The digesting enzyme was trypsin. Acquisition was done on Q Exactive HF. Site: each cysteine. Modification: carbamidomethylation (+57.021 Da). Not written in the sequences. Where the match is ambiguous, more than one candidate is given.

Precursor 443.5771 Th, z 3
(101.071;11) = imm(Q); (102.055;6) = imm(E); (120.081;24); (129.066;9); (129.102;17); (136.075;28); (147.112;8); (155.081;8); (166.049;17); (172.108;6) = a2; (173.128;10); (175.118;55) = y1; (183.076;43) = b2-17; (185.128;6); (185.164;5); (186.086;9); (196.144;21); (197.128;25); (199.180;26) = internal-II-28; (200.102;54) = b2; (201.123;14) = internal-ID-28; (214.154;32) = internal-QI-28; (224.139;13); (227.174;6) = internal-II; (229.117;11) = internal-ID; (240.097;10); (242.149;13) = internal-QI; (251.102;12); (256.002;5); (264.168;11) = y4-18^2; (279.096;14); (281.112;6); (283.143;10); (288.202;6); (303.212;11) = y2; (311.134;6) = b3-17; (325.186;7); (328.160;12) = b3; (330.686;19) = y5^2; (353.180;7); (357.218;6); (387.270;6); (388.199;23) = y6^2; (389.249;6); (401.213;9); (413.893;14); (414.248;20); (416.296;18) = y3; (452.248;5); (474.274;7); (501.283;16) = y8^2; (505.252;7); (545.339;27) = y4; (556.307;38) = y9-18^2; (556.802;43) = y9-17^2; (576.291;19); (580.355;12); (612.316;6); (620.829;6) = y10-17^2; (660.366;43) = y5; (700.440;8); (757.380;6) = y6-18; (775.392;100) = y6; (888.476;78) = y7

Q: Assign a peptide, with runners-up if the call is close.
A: AQQIIDDELKR - 0.99